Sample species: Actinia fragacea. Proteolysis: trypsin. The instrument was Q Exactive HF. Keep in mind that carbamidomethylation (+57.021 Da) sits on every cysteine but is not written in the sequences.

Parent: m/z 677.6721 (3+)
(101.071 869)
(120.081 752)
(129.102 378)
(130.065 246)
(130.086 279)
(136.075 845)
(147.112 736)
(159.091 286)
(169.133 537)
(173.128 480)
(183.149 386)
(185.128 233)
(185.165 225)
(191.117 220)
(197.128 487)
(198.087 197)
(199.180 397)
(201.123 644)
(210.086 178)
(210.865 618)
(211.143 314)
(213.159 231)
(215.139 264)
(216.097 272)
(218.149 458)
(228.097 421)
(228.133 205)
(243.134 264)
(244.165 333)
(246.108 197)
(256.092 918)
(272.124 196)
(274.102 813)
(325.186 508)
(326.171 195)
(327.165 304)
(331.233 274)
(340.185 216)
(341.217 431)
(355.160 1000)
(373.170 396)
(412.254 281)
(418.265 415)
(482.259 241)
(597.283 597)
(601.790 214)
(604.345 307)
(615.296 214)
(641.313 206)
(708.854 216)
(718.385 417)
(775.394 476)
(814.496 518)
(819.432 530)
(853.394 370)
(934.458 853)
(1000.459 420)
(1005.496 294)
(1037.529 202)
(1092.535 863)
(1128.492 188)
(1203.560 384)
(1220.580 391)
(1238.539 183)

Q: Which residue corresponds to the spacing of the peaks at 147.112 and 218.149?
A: Peak-to-peak difference 71.037; matches alanine (A), residue mass 71.037.

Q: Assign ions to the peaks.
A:
immonium Q: 101.071
y1-H2O: 129.102
y1-NH3: 130.086
y1: 147.112
immonium W: 159.091
int. PV-CO: 169.133
int. IA: 185.128
int. VI-CO: 185.165
int. PV: 197.128
int. QS-H2O: 198.087
y2-NH3: 201.123
int. VI: 213.159
int. IE-CO: 215.139
int. QS: 216.097
y2: 218.149
int. VQ: 228.133
int. IE: 243.134
a3: 246.108
b3-H2O: 256.092
b3: 274.102
int. PVQ: 325.186
int. EPV: 326.171
y3: 331.233
int. IEP: 340.185
b4-H2O: 355.160
b4: 373.170
y4: 418.265
b6-H2O: 597.283
y11-H2O^2: 601.790
y5: 604.345
b6: 615.296
y13^2: 708.854
y6: 718.385
y7: 819.432
y8: 934.458
y9: 1005.496
y10: 1092.535
y11-NH3: 1203.560
y11: 1220.580

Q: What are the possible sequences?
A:
1. DGTVIEPVQSADTNWSIAK 99%

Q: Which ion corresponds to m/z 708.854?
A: The m/z 708.854 peak is y13^2, meaning the last 13 residues (PVQSADTNWSIAK), charge 2+.

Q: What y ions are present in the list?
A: y1, y2, y3, y4, y5, y6, y7, y8, y9, y10, y11 and y13.